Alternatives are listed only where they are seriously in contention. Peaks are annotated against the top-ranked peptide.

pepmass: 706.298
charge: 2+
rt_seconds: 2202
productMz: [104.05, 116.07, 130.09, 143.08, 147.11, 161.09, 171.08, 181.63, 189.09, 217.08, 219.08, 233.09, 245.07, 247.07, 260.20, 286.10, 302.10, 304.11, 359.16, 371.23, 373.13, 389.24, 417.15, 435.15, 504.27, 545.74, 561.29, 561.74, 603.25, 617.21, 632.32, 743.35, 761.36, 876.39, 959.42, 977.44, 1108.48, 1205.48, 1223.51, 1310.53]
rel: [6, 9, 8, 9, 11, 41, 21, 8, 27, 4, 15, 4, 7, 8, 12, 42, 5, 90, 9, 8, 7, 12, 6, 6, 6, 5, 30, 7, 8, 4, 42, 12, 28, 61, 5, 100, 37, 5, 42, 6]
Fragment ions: 104.05: imm. M; 130.09: y1-NH3; 147.11: y1; 161.09: a2; 171.08: b2-H2O; 189.09: b2; 217.08: int(TD); 219.08: int(DM-CO); 233.09: int(MT); 245.07: int(DE); 247.07: int(DM); 260.20: y2; 286.10: b3-H2O; 302.10: int(GDE); 304.11: b3; 371.23: y3-H2O; 373.13: int(DEAG); 389.24: y3; 435.15: b4; 504.27: y4; 545.74: y10-H2O++; 561.29: y5; 603.25: y11-H2O++; 632.32: y6; 743.35: y7-H2O; 761.36: y7; 876.39: y8; 959.42: y9-H2O; 977.44: y9; 1108.48: y10; 1223.51: y11; 1310.53: y12
Possible peptides: {"TSDMTDEAGDEIK": "99%"}
Molecular formula: C55H90N14O27S
Calculated monoisotopic mass: 1410.5821 Da
Share of listed intensity explained: 93%
Cleavages seen: 12 of 12
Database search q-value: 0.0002
Termini: one end was not made by the enzyme
Order not shown by the fragments: none

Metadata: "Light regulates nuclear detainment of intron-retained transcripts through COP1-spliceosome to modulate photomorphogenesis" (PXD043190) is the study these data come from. Biological source: Arabidopsis thaliana. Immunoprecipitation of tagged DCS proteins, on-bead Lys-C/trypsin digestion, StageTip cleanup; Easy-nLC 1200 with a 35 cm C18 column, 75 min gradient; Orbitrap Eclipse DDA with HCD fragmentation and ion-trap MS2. The sample: genotype: DCS2 overexpression (YFP tag); treatment: immunoprecipitation bait DCS2 (YFP tag). For digestion, trypsin was used. Tandem mass spectra were obtained by HCD.